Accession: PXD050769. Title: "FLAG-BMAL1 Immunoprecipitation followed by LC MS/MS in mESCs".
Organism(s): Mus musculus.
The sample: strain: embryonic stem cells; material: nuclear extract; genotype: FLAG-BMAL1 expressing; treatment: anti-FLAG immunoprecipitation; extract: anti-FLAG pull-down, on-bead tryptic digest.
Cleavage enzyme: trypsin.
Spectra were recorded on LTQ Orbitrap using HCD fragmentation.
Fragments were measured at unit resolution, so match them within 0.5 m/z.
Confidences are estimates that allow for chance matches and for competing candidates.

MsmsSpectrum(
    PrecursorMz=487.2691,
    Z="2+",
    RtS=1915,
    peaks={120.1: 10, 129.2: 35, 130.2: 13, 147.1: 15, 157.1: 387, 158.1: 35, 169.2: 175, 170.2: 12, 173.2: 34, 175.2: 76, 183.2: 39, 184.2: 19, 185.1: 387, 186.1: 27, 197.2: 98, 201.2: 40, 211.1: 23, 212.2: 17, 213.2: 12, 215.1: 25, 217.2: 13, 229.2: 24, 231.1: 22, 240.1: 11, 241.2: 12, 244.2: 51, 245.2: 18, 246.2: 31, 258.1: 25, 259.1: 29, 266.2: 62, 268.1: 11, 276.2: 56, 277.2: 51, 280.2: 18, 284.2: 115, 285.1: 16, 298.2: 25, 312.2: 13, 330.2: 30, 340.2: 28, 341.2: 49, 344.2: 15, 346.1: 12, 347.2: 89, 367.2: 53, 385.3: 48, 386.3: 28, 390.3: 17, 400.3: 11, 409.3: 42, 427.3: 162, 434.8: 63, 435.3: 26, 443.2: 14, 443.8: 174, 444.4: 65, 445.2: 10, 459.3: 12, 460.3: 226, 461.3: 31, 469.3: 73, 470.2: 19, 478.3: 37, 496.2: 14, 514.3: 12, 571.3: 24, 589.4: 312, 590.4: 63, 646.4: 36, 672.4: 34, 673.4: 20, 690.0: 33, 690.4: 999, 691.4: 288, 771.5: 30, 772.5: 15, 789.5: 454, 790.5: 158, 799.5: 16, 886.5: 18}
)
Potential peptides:
* SPVTELTAR, near certain, 99%
Modified residues: none
Calculated mass: 972.5240 Da
Intensity explained: 69%
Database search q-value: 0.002
Termini: one end was not made by the enzyme
Stretches of unproven order: none
Fragment annotation:
y6 690.4
y7 789.5
a2 157.1
b2 185.1
y5 589.4
y6 iso1 691.4
y4 460.3
y8++ 443.8
y7 iso1 790.5
b3 284.2
y3 347.2
y1 175.2
y5 iso1 590.4
b3-H2O 266.2
b4-H2O 367.2
b4 385.3
prec-H2O++ 478.3
y6-H2O 672.4
y4 iso1 461.3
y2 246.2
y3-NH3 330.2
y2-NH3 229.2
y5-H2O 571.3